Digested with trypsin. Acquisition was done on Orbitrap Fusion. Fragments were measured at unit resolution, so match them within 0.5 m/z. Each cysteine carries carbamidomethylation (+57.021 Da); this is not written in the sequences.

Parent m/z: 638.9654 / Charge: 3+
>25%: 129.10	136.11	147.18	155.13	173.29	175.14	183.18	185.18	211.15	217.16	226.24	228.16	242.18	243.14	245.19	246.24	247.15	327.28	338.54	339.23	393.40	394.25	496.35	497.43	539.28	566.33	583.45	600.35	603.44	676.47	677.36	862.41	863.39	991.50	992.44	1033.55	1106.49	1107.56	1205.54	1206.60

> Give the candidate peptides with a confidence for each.
LNQPGSIVDEGEHCFGR
Match probability: 99%
Next best: none found

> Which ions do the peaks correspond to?
y1 175.14
y4 539.28
y5 676.47
y7 862.41
y8 991.50
y8++ 496.35
y9 1106.49
y10 1205.54
y10++ 603.44
b2 228.16
b2-NH3 211.15
y7 isotope 863.39
y8 isotope 992.44
y9 isotope 1107.56
y10 isotope 1206.60

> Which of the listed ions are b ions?
b2.

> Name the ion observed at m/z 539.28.
m/z 539.28 is assigned as y4, that is, the last 4 residues (CFGR), charge 1+.

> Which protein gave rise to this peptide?
Rab11 family-interacting protein 2 (Rab11fip2, A0A8I6A8W0), residues 283 to 299; number of other genes with the same peptide: 1.

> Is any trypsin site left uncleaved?
No missed sites.